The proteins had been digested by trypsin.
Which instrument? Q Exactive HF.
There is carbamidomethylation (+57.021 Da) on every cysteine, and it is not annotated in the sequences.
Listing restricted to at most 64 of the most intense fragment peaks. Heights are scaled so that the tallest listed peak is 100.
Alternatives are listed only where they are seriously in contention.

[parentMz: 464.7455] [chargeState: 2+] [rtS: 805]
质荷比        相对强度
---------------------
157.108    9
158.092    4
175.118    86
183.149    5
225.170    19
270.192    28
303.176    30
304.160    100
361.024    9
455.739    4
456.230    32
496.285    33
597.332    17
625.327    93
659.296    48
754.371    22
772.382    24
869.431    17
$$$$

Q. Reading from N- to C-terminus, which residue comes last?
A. R = arginine.

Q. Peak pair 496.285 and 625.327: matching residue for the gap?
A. Delta = 129.042; match: glutamate (E) (residue mass 129.043).

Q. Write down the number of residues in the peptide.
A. Residues: 7.

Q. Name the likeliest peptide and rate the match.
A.
- RLPEEQ[Deamidated]R - 0.99

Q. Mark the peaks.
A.
304.16	y2
625.33	b5
175.12	y1
659.30	y5
496.29	b4
456.23	precursor-NH3(2+)
270.19	b2
772.38	y6
754.37	b6
597.33	a5
157.11	y1-H2O
455.74	precursor-H2O(2+)
158.09	y1-NH3